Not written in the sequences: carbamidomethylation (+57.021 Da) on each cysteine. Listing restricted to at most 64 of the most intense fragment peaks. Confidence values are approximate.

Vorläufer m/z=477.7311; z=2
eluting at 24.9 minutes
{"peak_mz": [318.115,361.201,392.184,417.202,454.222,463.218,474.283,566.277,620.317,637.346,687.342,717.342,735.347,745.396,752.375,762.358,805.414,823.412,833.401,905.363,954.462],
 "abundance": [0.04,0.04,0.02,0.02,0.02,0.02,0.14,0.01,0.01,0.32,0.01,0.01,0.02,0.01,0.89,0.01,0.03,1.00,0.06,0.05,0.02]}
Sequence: MADYIWR [secure, 99%]
Elemental formula: C44H63N11O11S
Calculated mass: 953.4429 Da
Share of listed intensity explained: 91%
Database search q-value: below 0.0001
Neutral mass: 953.448 Da
Stretches of unproven order: W6-R7
Peak assignments: 318.115: b3; 361.201: y2; 392.184: int(DYI); 463.218: int(ADYI); 474.283: y3; 620.317: y4-NH3; 637.346: y4; 735.347: y5-NH3; 752.375: y5; 823.412: y6

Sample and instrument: The sample comes from Phytophthora nicotianae. Recorded for this sample: material: zoospore flagella membrane fraction; time: zoospore stage; medium: V8 liquid medium, then 2% water agar for 7 days, zoospores released in water; extract: membrane-enriched (Mem-PER), SDS-PAGE gel band in-gel tryptic digest. The peptides come from proteins digested with trypsin. These spectra were measured on timsTOF Pro.